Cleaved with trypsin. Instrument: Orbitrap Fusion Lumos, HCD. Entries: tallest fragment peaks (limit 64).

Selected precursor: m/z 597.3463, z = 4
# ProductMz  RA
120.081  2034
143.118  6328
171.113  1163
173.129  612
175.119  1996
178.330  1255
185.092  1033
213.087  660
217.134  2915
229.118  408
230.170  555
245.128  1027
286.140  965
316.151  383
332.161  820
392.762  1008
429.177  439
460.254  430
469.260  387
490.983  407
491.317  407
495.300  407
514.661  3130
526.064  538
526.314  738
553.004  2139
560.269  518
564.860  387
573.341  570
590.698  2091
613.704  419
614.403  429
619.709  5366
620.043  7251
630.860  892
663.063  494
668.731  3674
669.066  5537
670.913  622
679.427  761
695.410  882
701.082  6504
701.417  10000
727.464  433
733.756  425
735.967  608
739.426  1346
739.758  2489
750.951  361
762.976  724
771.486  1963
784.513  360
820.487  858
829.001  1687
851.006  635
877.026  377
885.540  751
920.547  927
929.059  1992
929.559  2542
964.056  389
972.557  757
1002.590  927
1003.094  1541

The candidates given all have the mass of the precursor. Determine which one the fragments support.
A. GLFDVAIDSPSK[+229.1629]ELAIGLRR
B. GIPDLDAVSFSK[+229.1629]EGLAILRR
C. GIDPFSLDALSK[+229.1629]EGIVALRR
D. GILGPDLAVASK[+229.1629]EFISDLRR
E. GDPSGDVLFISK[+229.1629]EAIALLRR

C, i.e. GIDPFSLDALSK[+229.1629]EGIVALRR. b and y ions matched to peaks: 4 for A, 5 for B, 20 for C, 3 for D and 1 for E.

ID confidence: firm, 99%
Ion assignments: 175.119: y1, 784.513: y7, 392.762: y7^2, 679.427: y10^2, 735.967: y11^2, 490.983: y11^3, 771.486: y12^2, 514.661: y12^3, 829.001: y13^2, 553.004: y13^3, 885.540: y14^2, 590.698: y14^3, 929.059: y15^2, 619.709: y15^3, 1002.590: y16^2, 668.731: y16^3, 701.082: y17^3, 526.064: y17^4, 739.426: y18^3, 171.113: b2, 286.140: b3, 670.913: y10-17^2, 762.976: y12-17^2, 820.487: y13-17^2, 877.026: y14-17^2, 920.547: y15-17^2, 143.118: a2, 185.092: internal DP-28, 213.087: internal DP, 217.134: internal PF-28, 229.118: internal ID, 245.128: internal PF, 316.151: internal SLD, 332.161: internal PFS, 560.269: internal PFSLD, 120.081: Imm-F, 230.170: cleaved tag, 491.317: y11^3 M+1, 526.314: y17^4 M+1, 620.043: y15^3 M+1, 669.066: y16^3 M+1, 701.417: y17^3 M+1, 739.758: y18^3 M+1, 929.559: y15^2 M+1, 1003.094: y16^2 M+1